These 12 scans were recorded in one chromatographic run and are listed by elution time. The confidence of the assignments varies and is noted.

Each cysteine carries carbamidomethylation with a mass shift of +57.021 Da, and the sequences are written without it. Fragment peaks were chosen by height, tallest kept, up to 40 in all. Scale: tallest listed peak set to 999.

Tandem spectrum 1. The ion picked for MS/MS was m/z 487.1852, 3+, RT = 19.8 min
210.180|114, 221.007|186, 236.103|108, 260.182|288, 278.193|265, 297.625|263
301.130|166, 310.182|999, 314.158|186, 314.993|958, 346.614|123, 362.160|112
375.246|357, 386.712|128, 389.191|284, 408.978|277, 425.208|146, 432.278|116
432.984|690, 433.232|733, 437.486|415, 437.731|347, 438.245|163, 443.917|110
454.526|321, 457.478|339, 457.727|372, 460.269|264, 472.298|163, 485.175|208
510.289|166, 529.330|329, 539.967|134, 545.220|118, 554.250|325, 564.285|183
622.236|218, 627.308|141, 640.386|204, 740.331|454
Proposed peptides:
1. HYS(ph)DHWEDER(+6) (99%)
Peaks accounted for: 310.182 y2, 740.331 y5, 554.250 y4, 454.526 precursor-98^3, 622.236 b5-98, 485.175 b4-98, 301.130 b2, 425.208 y3, 362.160 y5-17^2

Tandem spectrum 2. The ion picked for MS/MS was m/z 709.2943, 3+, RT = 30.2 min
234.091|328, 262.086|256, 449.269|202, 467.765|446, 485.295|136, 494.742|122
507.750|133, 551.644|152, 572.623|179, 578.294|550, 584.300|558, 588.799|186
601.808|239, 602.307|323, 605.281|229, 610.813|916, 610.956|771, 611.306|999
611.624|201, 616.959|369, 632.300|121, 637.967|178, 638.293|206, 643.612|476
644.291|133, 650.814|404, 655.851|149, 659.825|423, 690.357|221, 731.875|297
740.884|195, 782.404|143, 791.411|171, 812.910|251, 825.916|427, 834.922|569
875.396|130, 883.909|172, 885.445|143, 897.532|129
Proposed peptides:
1. CTS(ph)TTSS(ph)QSEPSEQLR(+6)R(+6) (10%)
2. CTST(ph)TSS(ph)QSEPSEQLR(+6)R(+6) (5%)
3. CTS(ph)TTSSQS(ph)EPSEQLR(+6)R(+6) (5%)
4. CTSTTS(ph)S(ph)QSEPSEQLR(+6)R(+6) (5%)
5. anything else (75%)
Peaks accounted for, assuming the first: 234.091 a2, 262.086 b2, 449.269 y7^2, 883.909 y15-98^2, 655.851 y11-98^2, 897.532 y7

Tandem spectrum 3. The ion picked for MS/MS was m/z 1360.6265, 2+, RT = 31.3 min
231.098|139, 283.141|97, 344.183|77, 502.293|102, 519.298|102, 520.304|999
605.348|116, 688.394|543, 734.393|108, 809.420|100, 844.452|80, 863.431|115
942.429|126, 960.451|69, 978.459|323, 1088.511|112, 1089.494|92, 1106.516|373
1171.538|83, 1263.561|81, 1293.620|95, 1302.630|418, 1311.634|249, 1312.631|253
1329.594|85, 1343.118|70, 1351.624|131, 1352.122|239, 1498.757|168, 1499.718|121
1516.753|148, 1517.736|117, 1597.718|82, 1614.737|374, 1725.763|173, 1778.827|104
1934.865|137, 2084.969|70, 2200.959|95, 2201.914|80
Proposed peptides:
1. TEIK(+4)EEEDQPSTSATQSS(ph)PAPGQSK(+4) (95%)
Peaks accounted for: 520.304 y5, 688.394 y7, 1614.737 y16, 1106.516 b9, 978.459 b8, 1311.634 precursor-98^2, 1352.122 precursor-17^2, 1725.763 y17-17, 1516.753 y16-98, 231.098 b2, 1934.865 b18-98, 1351.624 precursor-18^2, 942.429 y9, 605.348 b5, 863.431 b7, 1088.511 b9-18, 734.393 b6, 1778.827 b16, 502.293 y5-18, 283.141 internal-PGQ, 2200.959 b20, 1089.494 b9-17, 1329.594 y13, 1171.538 y11, 1597.718 y16-17, 844.452 y9-98, 344.183 b3, 960.451 b8-18

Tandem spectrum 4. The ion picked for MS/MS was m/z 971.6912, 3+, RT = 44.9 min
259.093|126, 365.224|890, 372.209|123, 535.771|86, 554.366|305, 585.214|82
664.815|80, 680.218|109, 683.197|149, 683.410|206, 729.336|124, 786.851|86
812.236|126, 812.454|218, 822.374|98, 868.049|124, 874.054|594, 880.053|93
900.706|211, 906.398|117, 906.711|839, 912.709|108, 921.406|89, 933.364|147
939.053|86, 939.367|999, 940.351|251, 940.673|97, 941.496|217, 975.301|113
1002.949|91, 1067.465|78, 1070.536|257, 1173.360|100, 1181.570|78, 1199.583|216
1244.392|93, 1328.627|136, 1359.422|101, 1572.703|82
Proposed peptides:
1. GGKQ(deam)AS(ph)ASYDSEEEEEGLPM(ox)S(ph)YDEK (25%)
2. anything else (75%)
Peaks accounted for: none made

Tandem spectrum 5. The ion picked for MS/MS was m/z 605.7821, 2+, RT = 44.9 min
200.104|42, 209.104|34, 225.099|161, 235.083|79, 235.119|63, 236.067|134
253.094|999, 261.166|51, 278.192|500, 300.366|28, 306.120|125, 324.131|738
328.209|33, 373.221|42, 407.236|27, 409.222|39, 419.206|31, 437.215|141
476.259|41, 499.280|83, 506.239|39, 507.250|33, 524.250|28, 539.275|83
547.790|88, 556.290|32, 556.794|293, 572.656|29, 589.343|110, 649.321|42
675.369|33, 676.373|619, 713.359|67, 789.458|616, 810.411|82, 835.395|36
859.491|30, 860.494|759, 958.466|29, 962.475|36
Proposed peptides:
1. DHAISLS(ph)EPR(+6) (98%)
Peaks accounted for: 253.094 b2, 860.494 y8-98, 324.131 b3, 676.373 y6-98, 789.458 y7-98, 278.192 y2, 556.794 precursor-98^2, 225.099 a2, 437.215 b4, 306.120 b3-18, 589.343 y5-98, 499.280 y9-98^2, 235.083 b2-18, 261.166 y2-17, 476.259 y4-98, 506.239 b5-18, 409.222 a4, 835.395 b8-98, 209.104 internal-HA, 419.206 b4-18, 958.466 y8, 524.250 b5, 407.236 y3

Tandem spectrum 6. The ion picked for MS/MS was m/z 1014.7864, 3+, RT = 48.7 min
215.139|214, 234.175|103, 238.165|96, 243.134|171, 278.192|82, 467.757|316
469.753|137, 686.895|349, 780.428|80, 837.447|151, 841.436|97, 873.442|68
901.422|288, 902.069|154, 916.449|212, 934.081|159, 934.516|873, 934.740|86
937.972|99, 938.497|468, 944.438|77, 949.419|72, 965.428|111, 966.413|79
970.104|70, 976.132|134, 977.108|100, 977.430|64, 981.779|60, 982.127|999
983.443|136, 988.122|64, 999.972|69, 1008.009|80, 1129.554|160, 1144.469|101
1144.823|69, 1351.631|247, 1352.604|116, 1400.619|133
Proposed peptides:
1. LESGGGGEGGEGT(ph)EEEDGAER(+6)EAALER(+6)PR(+6) (85%)
2. anything else (15%)
Peaks accounted for: 982.127 precursor-98^3, 686.895 y12^2, 1351.631 y27-98^2, 215.139 a2, 243.134 b2, 1129.554 y21-98^2, 934.081 y27^3, 1400.619 y27^2, 937.972 y16^2, 278.192 y2, 1008.009 y18-98^2, 873.442 y15^2

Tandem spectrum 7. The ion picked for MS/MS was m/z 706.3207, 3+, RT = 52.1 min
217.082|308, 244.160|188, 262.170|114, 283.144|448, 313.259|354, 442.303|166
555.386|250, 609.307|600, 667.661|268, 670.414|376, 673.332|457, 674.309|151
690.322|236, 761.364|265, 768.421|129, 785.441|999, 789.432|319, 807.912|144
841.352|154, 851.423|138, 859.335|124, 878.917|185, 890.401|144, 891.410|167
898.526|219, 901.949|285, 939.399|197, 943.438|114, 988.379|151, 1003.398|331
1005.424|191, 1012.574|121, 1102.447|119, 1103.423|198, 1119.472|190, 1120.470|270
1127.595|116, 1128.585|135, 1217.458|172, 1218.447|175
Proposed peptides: no confident match

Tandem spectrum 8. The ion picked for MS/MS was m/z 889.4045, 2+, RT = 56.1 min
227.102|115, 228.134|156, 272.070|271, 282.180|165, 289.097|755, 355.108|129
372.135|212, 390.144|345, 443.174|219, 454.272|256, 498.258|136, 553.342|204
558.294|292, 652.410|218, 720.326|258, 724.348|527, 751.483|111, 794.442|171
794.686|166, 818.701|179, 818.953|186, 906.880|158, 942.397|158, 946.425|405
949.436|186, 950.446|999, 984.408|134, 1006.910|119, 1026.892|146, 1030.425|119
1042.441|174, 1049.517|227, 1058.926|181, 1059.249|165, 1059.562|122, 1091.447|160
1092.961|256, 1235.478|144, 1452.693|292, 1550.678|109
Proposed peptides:
1. VQGSDS(ph)DEEVVVATTR(+6) (65%)
2. VQGS(ph)DSDEEVVVATTR(+6) (25%)
Peaks accounted for, assuming the first: 1452.693 y14-98, 454.272 y4, 652.410 y6, 553.342 y5, 228.134 b2, 751.483 y7, 1550.678 y14

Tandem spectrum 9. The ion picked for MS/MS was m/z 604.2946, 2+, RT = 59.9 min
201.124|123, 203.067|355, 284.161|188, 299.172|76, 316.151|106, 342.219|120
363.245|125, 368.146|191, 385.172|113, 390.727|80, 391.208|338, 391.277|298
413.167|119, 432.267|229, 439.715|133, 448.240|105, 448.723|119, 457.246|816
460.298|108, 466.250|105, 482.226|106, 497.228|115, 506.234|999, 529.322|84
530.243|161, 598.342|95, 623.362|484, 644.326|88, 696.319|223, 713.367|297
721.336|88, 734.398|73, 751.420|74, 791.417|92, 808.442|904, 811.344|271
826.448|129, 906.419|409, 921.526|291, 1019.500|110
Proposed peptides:
1. STLGQYS(ph)PLR(+6) (99%)
Peaks accounted for: 808.442 y7-98, 623.362 y5-98, 906.419 y7, 391.277 y3, 921.526 y8-98, 284.161 b3-18, 1019.500 y8, 460.298 y4-98, 721.336 y5, 299.172 internal-LGQ, 751.420 y6-98

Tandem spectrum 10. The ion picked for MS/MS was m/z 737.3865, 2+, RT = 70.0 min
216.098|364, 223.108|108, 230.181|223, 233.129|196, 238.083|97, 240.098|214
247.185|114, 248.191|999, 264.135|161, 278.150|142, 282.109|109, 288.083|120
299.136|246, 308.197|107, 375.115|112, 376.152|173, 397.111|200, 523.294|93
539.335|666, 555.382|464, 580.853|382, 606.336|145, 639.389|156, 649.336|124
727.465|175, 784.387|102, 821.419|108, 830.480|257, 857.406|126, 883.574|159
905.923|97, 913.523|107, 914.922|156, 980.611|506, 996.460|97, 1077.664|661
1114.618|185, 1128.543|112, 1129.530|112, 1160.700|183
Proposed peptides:
1. SQT(ph)PPGVATPPIPK(+4) (90%)
Peaks accounted for: 248.191 y2, 539.335 y11^2, 1077.664 y11, 980.611 y10, 555.382 y5, 580.853 y12-98^2, 216.098 b2, 299.136 b3-98, 230.181 y2-18, 397.111 b3, 1160.700 y12-98, 727.465 y7, 649.336 b7-98, 821.419 b9-98, 308.197 internal-PPI

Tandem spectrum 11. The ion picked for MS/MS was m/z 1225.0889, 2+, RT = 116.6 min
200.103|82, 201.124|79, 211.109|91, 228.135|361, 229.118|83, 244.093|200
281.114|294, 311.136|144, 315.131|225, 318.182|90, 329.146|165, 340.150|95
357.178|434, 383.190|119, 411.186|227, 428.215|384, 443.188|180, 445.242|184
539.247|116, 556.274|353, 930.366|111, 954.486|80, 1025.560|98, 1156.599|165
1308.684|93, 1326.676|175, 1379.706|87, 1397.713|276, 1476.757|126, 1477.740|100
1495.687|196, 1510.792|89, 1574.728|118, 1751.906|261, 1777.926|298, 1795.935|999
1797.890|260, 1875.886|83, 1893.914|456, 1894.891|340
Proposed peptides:
1. LNEAQPSTIATS(ph)MR(+6)DSLIDSLT (75%)
2. LNEAQPSTIAT(ph)SMR(+6)DSLIDSLT (10%)
3. anything else (15%)
Peaks accounted for, assuming the first: 1795.935 y17-98, 1893.914 y17, 357.178 b3, 428.215 b4, 228.135 b2, 556.274 b5, 1397.713 y13-98, 411.186 b4-17, 315.131 internal-NEA, 244.093 internal-NE, 1495.687 y13, 443.188 internal-NEAQ, 1326.676 y12-98, 1156.599 y10, 329.146 internal-EAQ, 311.136 internal-EAQ-18, 539.247 b5-17, 1025.560 y9, 340.150 b3-17, 211.109 b2-17, 1510.792 y14-98, 1875.886 y17-18, 229.118 internal-ID, 200.103 internal-AQ, 954.486 b9, 201.124 internal-SL

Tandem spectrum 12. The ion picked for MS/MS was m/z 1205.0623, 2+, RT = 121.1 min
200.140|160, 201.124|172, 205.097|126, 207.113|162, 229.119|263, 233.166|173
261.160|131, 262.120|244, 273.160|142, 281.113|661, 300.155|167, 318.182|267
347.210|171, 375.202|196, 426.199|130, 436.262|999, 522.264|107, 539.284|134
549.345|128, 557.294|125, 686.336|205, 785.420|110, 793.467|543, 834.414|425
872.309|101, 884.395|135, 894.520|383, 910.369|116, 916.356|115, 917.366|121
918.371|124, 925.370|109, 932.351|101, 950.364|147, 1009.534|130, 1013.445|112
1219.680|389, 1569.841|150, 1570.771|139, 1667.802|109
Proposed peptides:
1. S(ph)SLSSLSPPSS(ph)PLDTPFLPASR(+6) (25%)
2. SS(ph)LSSLSPPSS(ph)PLDTPFLPASR(+6) (15%)
3. SSLSS(ph)LSPPSS(ph)PLDTPFLPASR(+6) (15%)
4. SSLS(ph)SLSPPSS(ph)PLDTPFLPASR(+6) (15%)
5. anything else (30%)
Peaks accounted for, assuming the first: 436.262 y4, 793.467 y7, 834.414 y15^2, 1219.680 y11, 894.520 y8, 229.119 internal-LD, 233.166 internal-FL-28, 201.124 internal-SL, 1569.841 y15-98, 1570.771 y14, 261.160 internal-FL, 1009.534 y9, 549.345 y5, 557.294 b6-98, 785.420 y15-98^2, 1667.802 y15

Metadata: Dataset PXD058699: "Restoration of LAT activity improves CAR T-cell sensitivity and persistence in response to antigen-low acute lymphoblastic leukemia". The sample material stems from Homo sapiens. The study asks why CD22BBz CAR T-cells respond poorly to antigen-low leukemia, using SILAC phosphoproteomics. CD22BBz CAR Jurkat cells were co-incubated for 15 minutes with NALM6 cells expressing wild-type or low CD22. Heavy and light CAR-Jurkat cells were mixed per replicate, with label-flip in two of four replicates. Recorded for this sample: strain: Jurkat (CD22BBz CAR clone) co-incubated with NALM6; material: cells; time: 15 min co-incubation; extract: phosphopeptides (TiO2 and Fe-NTA enrichment); fraction: high pH fraction 6. enzyme=trypsin. Instrument = Q Exactive HF-X; fragmentation = HCD.